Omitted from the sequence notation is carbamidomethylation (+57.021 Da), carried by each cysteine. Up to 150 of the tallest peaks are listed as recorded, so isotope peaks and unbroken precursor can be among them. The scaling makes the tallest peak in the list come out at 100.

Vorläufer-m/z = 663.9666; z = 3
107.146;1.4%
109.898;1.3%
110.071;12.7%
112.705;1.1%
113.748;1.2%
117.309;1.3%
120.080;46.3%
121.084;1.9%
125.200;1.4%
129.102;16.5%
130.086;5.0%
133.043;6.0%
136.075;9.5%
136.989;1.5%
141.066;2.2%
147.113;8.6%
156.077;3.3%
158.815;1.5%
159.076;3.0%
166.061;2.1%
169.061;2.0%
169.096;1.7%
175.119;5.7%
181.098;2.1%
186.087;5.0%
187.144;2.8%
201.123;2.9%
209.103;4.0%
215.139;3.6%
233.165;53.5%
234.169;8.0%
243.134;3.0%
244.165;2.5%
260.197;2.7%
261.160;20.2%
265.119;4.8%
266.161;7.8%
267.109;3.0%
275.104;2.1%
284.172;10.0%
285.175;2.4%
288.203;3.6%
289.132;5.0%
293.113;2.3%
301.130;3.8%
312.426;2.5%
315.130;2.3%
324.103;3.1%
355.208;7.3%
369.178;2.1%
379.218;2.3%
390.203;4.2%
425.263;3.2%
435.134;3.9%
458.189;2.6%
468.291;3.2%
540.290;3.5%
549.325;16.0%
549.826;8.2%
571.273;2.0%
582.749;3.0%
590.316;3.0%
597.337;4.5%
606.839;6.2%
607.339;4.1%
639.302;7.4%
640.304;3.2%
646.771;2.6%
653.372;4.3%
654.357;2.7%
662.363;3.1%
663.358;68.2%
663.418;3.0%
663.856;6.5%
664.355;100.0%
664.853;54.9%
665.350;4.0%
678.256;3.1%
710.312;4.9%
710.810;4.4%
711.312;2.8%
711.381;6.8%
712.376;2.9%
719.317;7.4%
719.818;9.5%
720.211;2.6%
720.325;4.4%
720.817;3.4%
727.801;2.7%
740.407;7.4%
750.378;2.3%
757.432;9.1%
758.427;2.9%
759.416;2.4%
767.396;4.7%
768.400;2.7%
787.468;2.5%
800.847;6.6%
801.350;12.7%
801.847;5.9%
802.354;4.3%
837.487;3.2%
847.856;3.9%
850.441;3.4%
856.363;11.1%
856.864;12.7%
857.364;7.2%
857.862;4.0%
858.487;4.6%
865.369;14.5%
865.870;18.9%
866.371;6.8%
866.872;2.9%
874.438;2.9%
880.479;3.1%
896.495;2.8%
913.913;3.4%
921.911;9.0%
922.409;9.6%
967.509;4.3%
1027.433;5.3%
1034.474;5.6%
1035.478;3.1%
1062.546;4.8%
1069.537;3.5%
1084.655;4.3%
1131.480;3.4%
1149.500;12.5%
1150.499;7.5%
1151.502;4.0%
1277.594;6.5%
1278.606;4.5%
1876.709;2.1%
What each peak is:
- 147.113: y(1)
- 284.172: y(2)
- 355.208: y(3)
- 468.291: y(4)
- 597.337: y(5)
- 711.381: y(6)
- 874.438: y(7)
- 1034.474: y(8)
- 1149.500: y(9)
- 1277.594: y(10)
- 639.302: y(10)^2+
- 719.317: y(11)^2+
- 800.847: y(12)^2+
- 865.369: y(13)^2+
- 921.911: y(14)^2+
- 261.160: b(2)
- 390.203: b(3)
- 129.102: y(1)-H2O
- 130.086: y(1)-NH3
- 266.161: y(2)-H2O
- 1131.480: y(9)-H2O
- 710.312: y(11)-H2O^2+
- 856.363: y(13)-H2O^2+
- 856.864: y(13)-NH3^2+
- 233.165: a(2)
- 209.103: AH internal
- 215.139: LE-CO internal
- 243.134: LE internal
- 265.119: EY-CO internal
- 275.104: EY-H2O internal
- 289.132: CK internal
- 293.113: EY internal
- 324.103: YC internal
- 110.071: Imm-H
- 120.080: Imm-F
- 133.043: Imm-C(cam)
- 136.075: Imm-Y
- 121.084: Imm-F M+1
- 234.169: a(2) M+1
- 285.175: y(2) M+1
- 710.810: y(11)-H2O^2+ M+1
- 711.312: y(11)-H2O^2+ M+2
- 719.818: y(11)^2+ M+1
- 720.325: y(11)^2+ M+2
- 801.350: y(12)^2+ M+1
- 801.847: y(12)^2+ M+2
- 802.354: y(12)^2+ M+3
- 857.364: y(13)-NH3^2+ M+1
- 857.862: y(13)-NH3^2+ M+2
- 865.870: y(13)^2+ M+1
- 866.371: y(13)^2+ M+2
- 866.872: y(13)^2+ M+3
- 922.409: y(14)^2+ M+1
- 1035.478: y(8) M+1
- 1150.499: y(9) M+1
- 1151.502: y(9) M+2
- 1278.606: y(10) M+1
Putative IDs:
  FLEYCKDCYNELAHK [99%]
Theoretical neutral mass: 1988.8761 Da
Error: +1.0 ppm
Intensity explained: 50%
Backbone bonds with an ion: 14 of 14
From protein: Protein translocase subunit SecE (secE, A0A0H5B2U9)

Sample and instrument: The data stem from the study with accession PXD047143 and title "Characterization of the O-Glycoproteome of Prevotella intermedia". organism=Prevotella intermedia ATCC 25611 = DSM 20706. The sample: strain: ATCC 25611. Digestion enzyme: trypsin. Spectrometer: Orbitrap Fusion Lumos.